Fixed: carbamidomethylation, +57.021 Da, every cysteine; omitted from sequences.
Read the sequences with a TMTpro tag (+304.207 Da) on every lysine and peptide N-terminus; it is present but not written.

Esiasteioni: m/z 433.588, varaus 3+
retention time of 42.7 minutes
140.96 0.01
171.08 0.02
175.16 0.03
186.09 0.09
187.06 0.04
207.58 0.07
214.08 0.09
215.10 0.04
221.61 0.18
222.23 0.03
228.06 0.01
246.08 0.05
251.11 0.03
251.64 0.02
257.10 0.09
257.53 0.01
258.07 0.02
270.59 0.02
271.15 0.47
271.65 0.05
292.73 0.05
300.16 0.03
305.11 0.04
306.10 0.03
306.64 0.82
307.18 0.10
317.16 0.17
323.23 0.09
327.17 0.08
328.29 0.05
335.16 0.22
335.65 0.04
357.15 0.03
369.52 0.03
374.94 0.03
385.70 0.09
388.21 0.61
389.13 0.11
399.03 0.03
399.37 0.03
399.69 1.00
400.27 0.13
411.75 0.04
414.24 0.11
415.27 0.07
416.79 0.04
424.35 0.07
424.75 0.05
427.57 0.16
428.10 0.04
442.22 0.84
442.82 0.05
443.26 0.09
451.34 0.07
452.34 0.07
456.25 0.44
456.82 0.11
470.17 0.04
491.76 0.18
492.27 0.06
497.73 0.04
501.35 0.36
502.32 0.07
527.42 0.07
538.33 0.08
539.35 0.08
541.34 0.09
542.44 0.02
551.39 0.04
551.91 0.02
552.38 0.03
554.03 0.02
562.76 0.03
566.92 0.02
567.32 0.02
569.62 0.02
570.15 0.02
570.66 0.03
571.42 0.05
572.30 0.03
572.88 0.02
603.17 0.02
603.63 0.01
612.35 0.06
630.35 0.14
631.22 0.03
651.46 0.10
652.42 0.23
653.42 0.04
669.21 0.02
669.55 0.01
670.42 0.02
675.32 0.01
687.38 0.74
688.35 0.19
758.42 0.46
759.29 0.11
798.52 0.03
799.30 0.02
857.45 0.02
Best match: HVGAEAAALR [0.65]; or HVAGEAAALR [0.20]
These differ by one swap of neighbours.
Neutral mass: 1297.742 Da
Fragment annotation (first sequence):
mz,ion
399.69,b5++
442.22,b1
271.15,b2++ or y2-NH3
758.42,y8
501.35,y5
335.16,b4++
221.61,b1++
427.57,parent-H2O+++
630.35,y6
759.29,y8 isotope
414.24,a1
651.46,b4-H2O
541.34,b2
502.32,y5 isotope
798.52,b5
175.16,y1
631.22,y6 isotope
857.45,y9
542.44,b2 isotope

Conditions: The biological material was derived from Streptomyces formicae. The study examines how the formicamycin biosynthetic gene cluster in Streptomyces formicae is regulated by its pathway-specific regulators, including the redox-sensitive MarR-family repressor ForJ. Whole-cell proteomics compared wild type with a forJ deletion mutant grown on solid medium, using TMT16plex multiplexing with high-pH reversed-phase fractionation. Conditions of this sample: material: whole-cell biomass; medium: SFM agar; time: 5 days growth. The protease used was trypsin. Spectra were recorded on Orbitrap Eclipse using CID fragmentation. Fragments were measured at unit resolution, so match them within 0.5 m/z.